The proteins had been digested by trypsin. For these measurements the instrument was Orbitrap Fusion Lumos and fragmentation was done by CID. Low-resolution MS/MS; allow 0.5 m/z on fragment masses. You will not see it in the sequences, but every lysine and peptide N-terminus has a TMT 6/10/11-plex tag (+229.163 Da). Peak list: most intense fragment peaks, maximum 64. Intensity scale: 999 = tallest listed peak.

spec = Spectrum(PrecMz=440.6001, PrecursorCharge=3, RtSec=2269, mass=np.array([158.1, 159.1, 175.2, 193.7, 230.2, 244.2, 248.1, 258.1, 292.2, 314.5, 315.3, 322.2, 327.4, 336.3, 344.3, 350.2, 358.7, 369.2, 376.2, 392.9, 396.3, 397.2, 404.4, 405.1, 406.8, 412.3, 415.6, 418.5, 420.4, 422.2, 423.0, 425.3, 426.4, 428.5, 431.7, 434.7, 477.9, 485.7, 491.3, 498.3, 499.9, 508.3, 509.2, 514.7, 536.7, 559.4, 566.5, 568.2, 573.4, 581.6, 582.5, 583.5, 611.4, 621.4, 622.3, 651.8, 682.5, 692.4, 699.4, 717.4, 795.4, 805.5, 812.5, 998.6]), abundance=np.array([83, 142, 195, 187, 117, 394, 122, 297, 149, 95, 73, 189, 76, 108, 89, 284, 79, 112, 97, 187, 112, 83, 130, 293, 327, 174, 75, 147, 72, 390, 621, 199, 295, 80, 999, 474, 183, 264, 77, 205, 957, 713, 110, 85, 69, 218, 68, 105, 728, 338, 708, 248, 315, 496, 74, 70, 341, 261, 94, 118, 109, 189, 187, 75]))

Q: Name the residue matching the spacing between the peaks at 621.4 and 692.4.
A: Subtraction gives 71.0, which matches the residue mass of alanine (A) (71.0).

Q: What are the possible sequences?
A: REIALWFR (confidence 99%)

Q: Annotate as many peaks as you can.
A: 158.1: y1-NH3, 159.1: Imm-W, 175.2: y1, 193.7: b1(2+), 322.2: y2, 350.2: b4(2+), 406.8: b5(2+), 434.7: precursor-H2O(3+), 498.3: b2-NH3, 499.9: b6(2+), 508.3: y3, 509.2: y3 13C, 573.4: b7(2+), 611.4: b3-NH3, 621.4: y4, 622.3: y4 13C, 692.4: y5, 699.4: b4, 805.5: y6, 812.5: b5, 998.6: b6